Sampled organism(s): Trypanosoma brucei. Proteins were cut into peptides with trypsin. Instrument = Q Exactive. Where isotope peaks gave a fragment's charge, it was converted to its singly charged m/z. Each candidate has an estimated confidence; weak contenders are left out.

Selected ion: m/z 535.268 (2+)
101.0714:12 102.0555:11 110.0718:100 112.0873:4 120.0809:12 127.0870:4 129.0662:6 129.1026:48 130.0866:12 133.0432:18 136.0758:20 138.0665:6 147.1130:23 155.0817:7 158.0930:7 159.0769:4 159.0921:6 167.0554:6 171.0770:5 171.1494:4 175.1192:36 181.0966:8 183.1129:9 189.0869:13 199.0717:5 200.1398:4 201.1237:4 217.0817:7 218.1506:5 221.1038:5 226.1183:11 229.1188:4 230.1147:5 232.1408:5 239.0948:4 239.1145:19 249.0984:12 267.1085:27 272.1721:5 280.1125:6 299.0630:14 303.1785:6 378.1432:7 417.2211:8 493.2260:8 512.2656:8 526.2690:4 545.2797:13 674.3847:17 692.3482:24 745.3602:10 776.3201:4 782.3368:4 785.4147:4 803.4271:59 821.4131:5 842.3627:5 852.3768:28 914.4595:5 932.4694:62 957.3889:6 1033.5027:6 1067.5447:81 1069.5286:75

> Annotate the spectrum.
175.12: y1 +R, 674.38: y6, 803.43: y7 +E, 932.47: y8 +E, 267.11: b2 +HE, 782.34: b7, 158.09: y1-17, 785.41: y7-18, 914.46: y8-18, 249.10: b2-18, 378.14: b3-18, 239.11: a2, 1069.53: precursor, 102.06: immonium E, 110.07: immonium H, 112.09: immonium R-17

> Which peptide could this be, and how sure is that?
{"HEESGELIR": "99%"}

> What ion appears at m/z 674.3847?
m/z 674.3847 represents y6, namely the last 6 residues (SGELIR), charge 1+.

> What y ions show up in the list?
y1, y6, y7 and y8.